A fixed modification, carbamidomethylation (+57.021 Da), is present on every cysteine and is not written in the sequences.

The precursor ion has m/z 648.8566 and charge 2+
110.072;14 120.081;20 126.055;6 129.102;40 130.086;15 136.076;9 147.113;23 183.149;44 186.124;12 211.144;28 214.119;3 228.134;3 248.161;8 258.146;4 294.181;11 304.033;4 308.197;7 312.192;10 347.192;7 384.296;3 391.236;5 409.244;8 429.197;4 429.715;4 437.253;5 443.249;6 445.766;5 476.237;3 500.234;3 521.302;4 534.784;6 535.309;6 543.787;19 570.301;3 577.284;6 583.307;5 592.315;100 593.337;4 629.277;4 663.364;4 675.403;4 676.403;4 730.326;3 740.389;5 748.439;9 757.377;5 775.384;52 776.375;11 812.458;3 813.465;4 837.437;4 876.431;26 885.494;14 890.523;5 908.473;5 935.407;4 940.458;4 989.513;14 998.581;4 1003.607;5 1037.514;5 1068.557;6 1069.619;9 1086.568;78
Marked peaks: 147.113 [y1] | 347.192 [y3] | 476.237 [y4] | 577.284 [y5] | 775.384 [y7] | 876.431 [y8] | 989.513 [y9] | 1086.568 [y10] | 543.787 [y10++] | 592.315 [y11++] | 211.144 [b2] | 308.197 [b3] | 129.102 [y1-H2O] | 130.086 [y1-NH3] | 258.146 [y2-H2O] | 757.377 [y7-H2O] | 429.715 [y8-H2O++] | 1068.557 [y10-H2O] | 534.784 [y10-H2O++] | 583.307 [y11-H2O++] | 183.149 [a2] | 294.181 [internal PLT-H2O] | 312.192 [internal PLT] | 409.244 [internal PPLT] | 429.197 [internal PTTE] | 500.234 [internal PTTEA] | 629.277 [internal PTTEAE]
Best hit: IPPLTPTTEAEK [almost certain, 99%]
Modifications: none | Monoisotopic mass: 1295.6973 Da | Mass error: +1.1 ppm | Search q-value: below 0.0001 | Neutral mass: 1295.699 Da

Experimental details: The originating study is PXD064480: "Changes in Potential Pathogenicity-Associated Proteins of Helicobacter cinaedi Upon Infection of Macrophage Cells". Taxon: Helicobacter cinaedi CCUG 18818 = ATCC BAA-847. Cleavage enzyme: trypsin. Source instrument: Q Exactive HF.